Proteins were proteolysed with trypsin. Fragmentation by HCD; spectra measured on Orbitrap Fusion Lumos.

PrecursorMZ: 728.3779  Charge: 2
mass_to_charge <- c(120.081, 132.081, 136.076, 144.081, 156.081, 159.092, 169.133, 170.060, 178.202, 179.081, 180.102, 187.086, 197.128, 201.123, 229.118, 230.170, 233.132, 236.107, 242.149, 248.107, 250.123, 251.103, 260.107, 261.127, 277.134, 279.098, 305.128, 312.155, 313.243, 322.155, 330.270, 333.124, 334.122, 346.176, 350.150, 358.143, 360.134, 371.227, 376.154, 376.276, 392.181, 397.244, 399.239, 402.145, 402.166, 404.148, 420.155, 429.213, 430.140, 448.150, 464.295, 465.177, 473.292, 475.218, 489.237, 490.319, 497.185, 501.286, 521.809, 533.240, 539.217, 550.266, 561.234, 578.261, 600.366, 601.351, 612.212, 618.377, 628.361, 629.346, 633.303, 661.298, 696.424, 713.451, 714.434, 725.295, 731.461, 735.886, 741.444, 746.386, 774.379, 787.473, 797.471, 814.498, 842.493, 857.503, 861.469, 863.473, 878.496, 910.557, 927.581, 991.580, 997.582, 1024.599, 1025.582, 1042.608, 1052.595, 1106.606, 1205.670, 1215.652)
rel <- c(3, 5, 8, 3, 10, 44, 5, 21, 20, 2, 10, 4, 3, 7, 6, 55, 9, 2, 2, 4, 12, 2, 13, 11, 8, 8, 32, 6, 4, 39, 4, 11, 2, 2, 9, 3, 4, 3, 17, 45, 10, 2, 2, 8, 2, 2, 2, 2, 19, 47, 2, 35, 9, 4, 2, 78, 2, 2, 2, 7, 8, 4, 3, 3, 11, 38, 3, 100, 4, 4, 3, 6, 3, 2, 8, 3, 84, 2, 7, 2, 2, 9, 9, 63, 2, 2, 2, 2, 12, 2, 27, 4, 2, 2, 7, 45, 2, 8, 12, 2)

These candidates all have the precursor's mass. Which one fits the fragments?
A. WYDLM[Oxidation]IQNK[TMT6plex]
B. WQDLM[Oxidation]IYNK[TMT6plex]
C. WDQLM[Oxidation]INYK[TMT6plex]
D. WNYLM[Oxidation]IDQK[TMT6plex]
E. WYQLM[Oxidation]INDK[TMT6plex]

Candidate A. Match counts for b and y ions: 11 for A, 2 for B, 1 for C, 1 for D and 3 for E.

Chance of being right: 0.99
Annotation:
ion	m/z
y1+	376.28
y2+	490.32
y3+	618.38
y4+	731.46
y5+	878.50
y6+	991.58
y7+	1106.61
b2+	350.15
b3+	465.18
b4+	578.26
b5+	725.30
y2-NH3+	473.29
y3-H2O+	600.37
y3-NH3+	601.35
y4-H2O+	713.45
y4-NH3+	714.43
y5-CH4SO+	814.50
y5-NH3+	861.47
y6-CH4SO+	927.58
y7-CH4SO+	1042.61
y8-CH4SO+	1205.67
b5-CH4SO+	661.30
b6-CH4SO+	774.38
a2+	322.16
a4+	550.27
internal DL-CO	201.12
internal DL	229.12
internal LM[Oxidation]-CO	233.13
internal IQ	242.15
internal YD-CO	251.10
internal LM[Oxidation]	261.13
internal YD	279.10
internal DLM[Oxidation]	376.15
internal YDL	392.18
internal DLM[Oxidation]I	489.24
internal YDLM[Oxidation]	539.22
immonium Y	136.08
immonium W	159.09
tag ion	230.17